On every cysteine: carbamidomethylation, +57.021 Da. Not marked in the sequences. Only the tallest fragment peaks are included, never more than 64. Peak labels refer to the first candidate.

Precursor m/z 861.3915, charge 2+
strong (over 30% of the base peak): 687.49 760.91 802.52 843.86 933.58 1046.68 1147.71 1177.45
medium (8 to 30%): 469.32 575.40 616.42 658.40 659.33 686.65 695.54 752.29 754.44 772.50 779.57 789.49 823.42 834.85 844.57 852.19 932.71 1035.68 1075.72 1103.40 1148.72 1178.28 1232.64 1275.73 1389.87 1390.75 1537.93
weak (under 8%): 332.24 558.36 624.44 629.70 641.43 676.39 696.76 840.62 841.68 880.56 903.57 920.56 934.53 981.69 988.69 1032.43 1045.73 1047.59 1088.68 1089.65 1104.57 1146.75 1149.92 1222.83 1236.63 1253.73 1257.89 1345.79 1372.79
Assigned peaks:
y2	332.24
y3	469.32
y4	616.42
y5	687.49
y6	802.52
y7	933.58
y8	1046.68
y9	1147.71
y10	1275.73
y11	1389.87
y11++	695.54
y12++	760.91
b5	575.40
b6	676.39
b7	789.49
b8	920.56
b9	1035.68
b11	1253.73
b12	1390.75
b13	1537.93
y10-H2O	1257.89
y11-H2O++	686.65
b5-NH3	558.36
b6-H2O	658.40
b6-NH3	659.33
b7-NH3	772.50
b8-NH3	903.57
b10-H2O	1088.68
b10-NH3	1089.65
b11-NH3	1236.63
y7 isotope	934.53
y8 isotope	1047.59
y9 isotope	1148.72
Sequences that fit:
#1 SNMNQTIMDAFHFR(+10) (99%)
Chemical formula: C67[13C]6H110N18[15N]4O22S2; Precursor mass error: -0.3 ppm

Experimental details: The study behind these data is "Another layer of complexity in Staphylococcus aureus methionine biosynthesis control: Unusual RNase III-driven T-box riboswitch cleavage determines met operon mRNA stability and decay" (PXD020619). The sample comes from Staphylococcus aureus subsp. aureus str. Newman. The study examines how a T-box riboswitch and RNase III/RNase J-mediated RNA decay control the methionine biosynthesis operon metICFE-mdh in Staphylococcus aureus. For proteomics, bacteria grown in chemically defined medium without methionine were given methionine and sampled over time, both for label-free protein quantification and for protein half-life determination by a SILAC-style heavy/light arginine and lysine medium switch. Sample details: strain: Newman; material: cells; medium: chemically defined medium without methionine; treatment: methionine addition after methionine deprivation; dose: 10 mM methionine. Digestion of the proteins employed trypsin. Fragment m/z values are accurate only to about 0.5.